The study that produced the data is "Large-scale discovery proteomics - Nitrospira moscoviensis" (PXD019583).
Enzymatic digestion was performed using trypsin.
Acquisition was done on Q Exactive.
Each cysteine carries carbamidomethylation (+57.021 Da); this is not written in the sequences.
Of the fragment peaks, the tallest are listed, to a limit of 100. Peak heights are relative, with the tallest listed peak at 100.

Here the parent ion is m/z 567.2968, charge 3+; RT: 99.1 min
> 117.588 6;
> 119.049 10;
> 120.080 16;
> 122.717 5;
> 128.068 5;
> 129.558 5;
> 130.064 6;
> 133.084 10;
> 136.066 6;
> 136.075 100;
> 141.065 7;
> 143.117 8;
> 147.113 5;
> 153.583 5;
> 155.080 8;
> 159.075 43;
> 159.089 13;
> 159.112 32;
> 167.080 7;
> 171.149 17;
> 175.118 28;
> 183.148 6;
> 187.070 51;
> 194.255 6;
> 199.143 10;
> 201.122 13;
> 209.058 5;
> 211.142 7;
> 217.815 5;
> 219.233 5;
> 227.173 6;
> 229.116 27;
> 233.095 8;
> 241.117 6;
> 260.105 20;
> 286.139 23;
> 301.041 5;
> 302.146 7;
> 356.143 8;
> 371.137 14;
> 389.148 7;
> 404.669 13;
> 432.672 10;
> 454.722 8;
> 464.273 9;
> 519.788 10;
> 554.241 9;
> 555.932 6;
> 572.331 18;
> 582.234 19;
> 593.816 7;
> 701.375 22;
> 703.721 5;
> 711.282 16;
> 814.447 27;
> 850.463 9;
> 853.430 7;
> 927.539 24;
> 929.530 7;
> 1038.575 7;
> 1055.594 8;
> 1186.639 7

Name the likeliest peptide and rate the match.
DAVVEMQLLEHFIR (99%)

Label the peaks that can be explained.
175.118 is y1, 572.331 is y4, 701.375 is y5, 814.447 is y6, 927.539 is y7, 464.273 is y7(2+), 1055.594 is y8, 1186.639 is y9, 593.816 is y9(2+), 187.070 is b2, 286.139 is b3, 1038.575 is y8-NH3, 519.788 is y8-NH3(2+), 159.075 is a2, 371.137 is int. EMQ-H2O, 389.148 is int. EMQ, 120.080 is imm. F

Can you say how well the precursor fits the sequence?
The theoretical m/z is 567.2994, which gives an error of -4.6 ppm.

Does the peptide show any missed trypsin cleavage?
There are none.

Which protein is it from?
Glutamine--tRNA ligase (glnS, A0A0K2GIC4), residues 323 to 336.